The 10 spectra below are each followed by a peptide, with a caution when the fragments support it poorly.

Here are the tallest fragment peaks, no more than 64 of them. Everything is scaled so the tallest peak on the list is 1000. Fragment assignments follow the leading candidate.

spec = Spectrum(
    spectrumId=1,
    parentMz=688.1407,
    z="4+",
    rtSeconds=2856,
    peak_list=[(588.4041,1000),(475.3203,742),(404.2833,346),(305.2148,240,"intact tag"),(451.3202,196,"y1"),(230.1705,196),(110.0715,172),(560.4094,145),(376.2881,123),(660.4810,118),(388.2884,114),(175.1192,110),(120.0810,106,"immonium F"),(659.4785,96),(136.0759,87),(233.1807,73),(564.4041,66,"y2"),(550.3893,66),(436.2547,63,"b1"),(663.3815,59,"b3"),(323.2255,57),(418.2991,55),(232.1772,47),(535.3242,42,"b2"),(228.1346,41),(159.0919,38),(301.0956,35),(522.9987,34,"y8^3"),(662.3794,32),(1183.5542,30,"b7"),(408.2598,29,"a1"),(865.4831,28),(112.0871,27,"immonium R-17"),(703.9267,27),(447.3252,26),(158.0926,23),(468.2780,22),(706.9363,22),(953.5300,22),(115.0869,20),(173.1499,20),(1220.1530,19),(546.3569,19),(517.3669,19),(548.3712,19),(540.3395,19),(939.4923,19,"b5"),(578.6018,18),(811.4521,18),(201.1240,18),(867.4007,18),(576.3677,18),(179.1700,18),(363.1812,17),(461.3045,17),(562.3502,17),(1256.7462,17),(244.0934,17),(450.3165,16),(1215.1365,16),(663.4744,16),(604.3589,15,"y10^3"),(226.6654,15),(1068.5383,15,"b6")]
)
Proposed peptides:
1) [+304.2071]-MVQFEEN[+0.9840]GRK[+304.2071]EIDIK[+304.2071] 0.65
2) [+304.2071]-MVQFEENGRK[+304.2071]EIDIK[+304.2071] via the M+1 peak 0.15
The 1 Da shift has two readings: isotope or deamidation.

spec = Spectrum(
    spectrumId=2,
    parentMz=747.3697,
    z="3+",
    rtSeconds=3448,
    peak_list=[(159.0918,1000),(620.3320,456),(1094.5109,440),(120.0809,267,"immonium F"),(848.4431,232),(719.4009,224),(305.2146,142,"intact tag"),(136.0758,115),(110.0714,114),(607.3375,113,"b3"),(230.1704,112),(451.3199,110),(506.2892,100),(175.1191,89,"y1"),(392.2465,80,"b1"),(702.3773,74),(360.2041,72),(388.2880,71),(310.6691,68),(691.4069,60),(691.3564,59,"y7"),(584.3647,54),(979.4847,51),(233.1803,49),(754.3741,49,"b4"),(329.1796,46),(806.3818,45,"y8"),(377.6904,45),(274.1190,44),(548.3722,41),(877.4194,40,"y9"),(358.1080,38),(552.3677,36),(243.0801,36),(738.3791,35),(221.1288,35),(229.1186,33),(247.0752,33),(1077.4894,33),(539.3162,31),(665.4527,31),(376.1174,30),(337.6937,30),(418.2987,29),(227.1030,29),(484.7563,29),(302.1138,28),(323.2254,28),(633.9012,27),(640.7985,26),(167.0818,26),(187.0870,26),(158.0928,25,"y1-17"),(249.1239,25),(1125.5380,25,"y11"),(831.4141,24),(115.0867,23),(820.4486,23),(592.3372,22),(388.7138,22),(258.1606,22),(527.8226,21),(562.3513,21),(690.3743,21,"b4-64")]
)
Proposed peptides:
1) [+304.2071]-SSQM[+15.9949]ITFTFAN[+0.9840]GGVATMR 0.90
PTMs: a TMTpro tag on the N-terminus, oxidation on M4 and deamidation on N11 | Theoretical neutral mass: 2239.0938 Da

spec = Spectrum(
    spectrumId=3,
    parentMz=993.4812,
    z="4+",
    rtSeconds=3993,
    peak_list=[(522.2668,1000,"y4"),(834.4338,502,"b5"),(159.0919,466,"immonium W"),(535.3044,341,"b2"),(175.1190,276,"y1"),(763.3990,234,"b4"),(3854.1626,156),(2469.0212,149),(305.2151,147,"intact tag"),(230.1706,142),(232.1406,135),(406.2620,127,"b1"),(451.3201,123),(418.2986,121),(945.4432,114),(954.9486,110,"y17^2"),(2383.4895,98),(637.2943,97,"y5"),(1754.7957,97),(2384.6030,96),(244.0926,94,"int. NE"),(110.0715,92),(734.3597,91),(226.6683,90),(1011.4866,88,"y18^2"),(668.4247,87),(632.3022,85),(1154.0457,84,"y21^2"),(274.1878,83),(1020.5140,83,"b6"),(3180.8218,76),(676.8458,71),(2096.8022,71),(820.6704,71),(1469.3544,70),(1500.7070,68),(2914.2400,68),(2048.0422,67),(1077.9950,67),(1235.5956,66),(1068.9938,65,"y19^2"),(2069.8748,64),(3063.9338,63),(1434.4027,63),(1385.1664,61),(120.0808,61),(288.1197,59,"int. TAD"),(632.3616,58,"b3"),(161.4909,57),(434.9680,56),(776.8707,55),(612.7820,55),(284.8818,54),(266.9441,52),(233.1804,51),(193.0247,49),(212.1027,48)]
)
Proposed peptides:
1) [+304.2071]-TEPMAWNETADLGLDIGAQGEPLGYRQDDPSYR via the M+1 peak 0.90
PTMs: a TMTpro tag on the N-terminus | Theoretical neutral mass: 3968.8812 Da

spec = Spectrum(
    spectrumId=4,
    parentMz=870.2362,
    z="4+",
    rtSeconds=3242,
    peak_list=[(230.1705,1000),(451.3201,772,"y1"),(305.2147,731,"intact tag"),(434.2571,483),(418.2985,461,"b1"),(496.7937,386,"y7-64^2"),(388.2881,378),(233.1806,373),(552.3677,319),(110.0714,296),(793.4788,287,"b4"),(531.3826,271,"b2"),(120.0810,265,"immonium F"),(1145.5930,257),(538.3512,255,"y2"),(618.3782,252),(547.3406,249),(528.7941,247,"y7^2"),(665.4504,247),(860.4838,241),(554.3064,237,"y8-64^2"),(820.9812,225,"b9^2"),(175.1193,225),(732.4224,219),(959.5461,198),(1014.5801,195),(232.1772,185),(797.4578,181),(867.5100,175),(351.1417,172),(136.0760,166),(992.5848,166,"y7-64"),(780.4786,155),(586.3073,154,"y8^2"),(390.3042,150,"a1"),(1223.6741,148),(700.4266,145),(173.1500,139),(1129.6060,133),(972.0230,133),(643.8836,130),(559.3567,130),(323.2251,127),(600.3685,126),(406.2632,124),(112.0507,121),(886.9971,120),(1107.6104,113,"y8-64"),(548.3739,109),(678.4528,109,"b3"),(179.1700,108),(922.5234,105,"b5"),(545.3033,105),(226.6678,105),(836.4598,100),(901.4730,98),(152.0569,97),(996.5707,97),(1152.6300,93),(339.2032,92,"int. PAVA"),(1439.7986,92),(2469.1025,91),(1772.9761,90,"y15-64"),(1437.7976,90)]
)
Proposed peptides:
1) [+304.2071]-LLFDETQGK[+304.2071]PAVAVIDN[+0.9840]GRGM[+15.9949]TSK[+304.2071] via the M+1 peak 0.90
PTMs: a TMTpro tag on the N-terminus, a TMTpro tag on K9, deamidation on N17, oxidation on M21 and a TMTpro tag on K24 | Theoretical neutral mass: 3475.9166 Da

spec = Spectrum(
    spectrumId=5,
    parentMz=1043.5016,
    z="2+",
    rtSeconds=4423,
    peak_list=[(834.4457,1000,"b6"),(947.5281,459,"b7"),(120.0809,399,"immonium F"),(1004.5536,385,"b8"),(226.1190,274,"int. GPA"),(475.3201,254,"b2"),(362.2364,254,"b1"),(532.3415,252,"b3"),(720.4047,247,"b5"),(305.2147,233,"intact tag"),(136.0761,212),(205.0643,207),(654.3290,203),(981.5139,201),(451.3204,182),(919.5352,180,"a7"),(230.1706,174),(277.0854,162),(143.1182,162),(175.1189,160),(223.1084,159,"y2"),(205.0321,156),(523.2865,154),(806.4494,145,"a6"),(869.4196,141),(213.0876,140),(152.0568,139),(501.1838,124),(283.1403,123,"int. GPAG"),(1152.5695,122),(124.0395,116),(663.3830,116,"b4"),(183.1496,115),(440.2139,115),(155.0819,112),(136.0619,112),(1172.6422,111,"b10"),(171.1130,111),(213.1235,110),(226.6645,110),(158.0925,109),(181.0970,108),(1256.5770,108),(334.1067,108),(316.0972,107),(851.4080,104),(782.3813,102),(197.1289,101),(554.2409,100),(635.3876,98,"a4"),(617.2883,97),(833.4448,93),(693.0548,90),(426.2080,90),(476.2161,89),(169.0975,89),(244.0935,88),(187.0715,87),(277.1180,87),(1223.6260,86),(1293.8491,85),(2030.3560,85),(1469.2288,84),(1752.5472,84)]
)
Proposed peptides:
1) [+304.2071]-GIGMGNIGPAGM[+15.9949]GMEGIGF 0.50
2) [+304.2071]-GIGMGNIGPAGMGM[+15.9949]EGIGF 0.45
The doubt is over which residue is modified.

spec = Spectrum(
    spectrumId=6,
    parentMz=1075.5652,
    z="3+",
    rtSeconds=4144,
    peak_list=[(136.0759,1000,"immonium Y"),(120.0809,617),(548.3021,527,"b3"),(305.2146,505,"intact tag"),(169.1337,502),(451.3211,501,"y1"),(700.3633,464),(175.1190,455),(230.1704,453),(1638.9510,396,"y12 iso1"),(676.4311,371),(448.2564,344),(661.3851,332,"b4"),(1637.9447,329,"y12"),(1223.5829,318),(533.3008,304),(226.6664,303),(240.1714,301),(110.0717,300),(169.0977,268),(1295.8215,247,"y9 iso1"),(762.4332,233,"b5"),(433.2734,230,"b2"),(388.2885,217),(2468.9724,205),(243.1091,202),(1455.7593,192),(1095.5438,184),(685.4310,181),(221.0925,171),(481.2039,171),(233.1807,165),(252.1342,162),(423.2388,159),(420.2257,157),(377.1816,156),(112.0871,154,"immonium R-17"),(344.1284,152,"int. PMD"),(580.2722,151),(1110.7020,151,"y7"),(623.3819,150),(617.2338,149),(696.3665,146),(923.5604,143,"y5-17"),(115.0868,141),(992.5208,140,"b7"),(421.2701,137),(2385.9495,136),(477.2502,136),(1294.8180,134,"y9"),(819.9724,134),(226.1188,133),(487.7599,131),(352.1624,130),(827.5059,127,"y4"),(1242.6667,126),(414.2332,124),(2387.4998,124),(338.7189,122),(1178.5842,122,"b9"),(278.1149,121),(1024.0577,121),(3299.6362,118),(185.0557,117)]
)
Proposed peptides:
1) [+304.2071]-GADLTTEADSGYTPMDLAVALGYRK[+304.2071] via the M+1 peak 0.90
PTMs: a TMTpro tag on the N-terminus and a TMTpro tag on K25 | Theoretical neutral mass: 3222.6728 Da

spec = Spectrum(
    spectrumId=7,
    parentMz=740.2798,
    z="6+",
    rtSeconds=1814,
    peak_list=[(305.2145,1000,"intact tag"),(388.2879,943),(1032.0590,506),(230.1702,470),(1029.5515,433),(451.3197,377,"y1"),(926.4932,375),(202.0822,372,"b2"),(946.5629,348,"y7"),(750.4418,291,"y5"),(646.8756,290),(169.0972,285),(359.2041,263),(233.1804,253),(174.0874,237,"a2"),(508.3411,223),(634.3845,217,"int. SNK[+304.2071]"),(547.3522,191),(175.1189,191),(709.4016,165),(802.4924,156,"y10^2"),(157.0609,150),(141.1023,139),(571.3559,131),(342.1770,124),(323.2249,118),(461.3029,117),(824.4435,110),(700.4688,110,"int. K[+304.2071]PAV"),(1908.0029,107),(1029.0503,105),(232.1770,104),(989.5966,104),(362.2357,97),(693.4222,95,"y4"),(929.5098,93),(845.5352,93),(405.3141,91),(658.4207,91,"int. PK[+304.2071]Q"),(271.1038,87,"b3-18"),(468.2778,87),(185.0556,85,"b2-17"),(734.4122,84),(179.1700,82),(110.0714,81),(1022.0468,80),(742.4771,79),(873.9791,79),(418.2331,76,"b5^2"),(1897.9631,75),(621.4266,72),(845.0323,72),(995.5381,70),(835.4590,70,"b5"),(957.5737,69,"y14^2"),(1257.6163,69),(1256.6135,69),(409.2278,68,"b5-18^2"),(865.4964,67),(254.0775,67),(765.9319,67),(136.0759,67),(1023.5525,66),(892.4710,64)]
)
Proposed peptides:
1) NSSNK[+304.2071]PAVTTK[+304.2071]SPAVK[+304.2071]PAAAPK[+304.2071]QPVGGGQK[+304.2071] 0.90
PTMs: a TMTpro tag on K5, a TMTpro tag on K11, a TMTpro tag on K16, a TMTpro tag on K22 and a TMTpro tag on K30 | Theoretical neutral mass: 4435.6346 Da

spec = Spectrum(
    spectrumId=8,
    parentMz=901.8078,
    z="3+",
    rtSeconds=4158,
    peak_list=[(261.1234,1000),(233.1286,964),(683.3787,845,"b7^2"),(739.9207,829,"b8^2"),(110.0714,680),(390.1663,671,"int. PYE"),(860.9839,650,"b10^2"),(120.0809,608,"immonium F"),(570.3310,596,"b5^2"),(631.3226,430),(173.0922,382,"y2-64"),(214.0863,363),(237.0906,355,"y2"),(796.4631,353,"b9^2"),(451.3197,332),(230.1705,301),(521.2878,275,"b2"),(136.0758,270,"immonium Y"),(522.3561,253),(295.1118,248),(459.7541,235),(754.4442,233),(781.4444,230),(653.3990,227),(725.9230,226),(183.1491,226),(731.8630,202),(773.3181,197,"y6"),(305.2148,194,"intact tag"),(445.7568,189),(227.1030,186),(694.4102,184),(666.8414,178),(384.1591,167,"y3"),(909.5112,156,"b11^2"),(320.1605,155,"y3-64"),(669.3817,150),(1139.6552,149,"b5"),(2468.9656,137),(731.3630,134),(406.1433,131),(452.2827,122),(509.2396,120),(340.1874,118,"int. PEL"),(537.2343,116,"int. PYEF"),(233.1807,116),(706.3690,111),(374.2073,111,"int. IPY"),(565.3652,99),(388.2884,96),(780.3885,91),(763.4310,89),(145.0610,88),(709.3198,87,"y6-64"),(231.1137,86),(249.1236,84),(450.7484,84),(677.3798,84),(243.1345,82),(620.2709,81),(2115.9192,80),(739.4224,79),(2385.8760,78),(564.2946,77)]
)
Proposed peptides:
1) [+304.2071]-TN[+0.9840]GK[+304.2071]EPELLEPIPYEFM[+15.9949]A 0.98
PTMs: a TMTpro tag on the N-terminus, deamidation on N2, a TMTpro tag on K4 and oxidation on M17 | Theoretical neutral mass: 2702.4010 Da

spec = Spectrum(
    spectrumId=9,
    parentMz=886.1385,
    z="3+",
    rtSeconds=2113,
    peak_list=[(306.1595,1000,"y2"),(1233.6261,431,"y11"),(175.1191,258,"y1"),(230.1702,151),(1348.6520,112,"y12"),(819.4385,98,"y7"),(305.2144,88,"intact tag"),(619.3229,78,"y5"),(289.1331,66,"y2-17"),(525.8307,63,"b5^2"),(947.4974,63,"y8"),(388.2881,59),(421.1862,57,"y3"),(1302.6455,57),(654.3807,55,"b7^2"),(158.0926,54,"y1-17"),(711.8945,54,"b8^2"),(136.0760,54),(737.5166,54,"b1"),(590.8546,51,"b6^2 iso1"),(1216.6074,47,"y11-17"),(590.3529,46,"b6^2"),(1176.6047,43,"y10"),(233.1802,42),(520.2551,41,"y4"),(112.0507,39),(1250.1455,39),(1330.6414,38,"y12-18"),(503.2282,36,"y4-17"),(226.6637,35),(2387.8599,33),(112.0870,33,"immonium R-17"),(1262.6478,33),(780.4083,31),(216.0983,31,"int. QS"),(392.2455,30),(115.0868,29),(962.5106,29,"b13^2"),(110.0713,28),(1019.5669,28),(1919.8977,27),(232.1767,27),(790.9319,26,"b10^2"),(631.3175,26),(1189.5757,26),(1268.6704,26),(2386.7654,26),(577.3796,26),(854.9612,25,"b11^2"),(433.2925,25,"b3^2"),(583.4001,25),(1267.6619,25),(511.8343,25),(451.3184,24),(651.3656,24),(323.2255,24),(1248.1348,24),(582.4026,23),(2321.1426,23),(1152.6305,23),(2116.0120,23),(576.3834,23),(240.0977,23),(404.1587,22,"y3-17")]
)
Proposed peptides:
1) [+304.2071]-K[+304.2071]AGGQEQN[+0.9840]GTQQSIVVDMR via the M+1 peak 0.90
PTMs: a TMTpro tag on the N-terminus, a TMTpro tag on K1 and deamidation on N8 | Theoretical neutral mass: 2654.3943 Da

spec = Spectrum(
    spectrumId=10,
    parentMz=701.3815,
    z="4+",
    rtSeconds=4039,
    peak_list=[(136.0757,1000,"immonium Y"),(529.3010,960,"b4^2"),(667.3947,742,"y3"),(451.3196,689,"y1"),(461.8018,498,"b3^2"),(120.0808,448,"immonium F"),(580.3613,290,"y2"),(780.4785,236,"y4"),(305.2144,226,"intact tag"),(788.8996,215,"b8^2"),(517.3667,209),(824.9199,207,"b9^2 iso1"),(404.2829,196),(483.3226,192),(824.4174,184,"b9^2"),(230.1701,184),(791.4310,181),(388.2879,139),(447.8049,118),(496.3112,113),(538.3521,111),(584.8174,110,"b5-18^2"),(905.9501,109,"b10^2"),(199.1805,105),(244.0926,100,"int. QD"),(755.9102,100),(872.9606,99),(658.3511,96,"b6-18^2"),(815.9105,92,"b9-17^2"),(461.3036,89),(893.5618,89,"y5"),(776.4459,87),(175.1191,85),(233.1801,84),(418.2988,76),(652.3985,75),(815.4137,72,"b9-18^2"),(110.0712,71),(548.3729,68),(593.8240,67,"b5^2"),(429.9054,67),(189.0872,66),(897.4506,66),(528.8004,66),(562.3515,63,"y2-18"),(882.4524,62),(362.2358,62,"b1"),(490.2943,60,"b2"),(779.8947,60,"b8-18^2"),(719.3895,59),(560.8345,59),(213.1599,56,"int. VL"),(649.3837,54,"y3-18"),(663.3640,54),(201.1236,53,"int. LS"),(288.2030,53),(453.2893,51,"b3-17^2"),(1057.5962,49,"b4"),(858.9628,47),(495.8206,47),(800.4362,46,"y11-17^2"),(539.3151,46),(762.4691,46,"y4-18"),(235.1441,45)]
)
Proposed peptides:
1) [+304.2071]-GQK[+304.2071]C[+31.9898]EFQDAYVLLSEK[+304.2071] 0.90
PTMs: a TMTpro tag on the N-terminus, a TMTpro tag on K3, dioxidation on C4 and a TMTpro tag on K16 | Theoretical neutral mass: 2801.5091 Da

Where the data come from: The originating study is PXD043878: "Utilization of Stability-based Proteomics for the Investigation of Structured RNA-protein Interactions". The sample was sourced from Homo sapiens. Sample details: strain: LNCaP; material: nuclear lysate. enzyme=trypsin. Spectra were recorded on Orbitrap Exploris 480 using HCD fragmentation.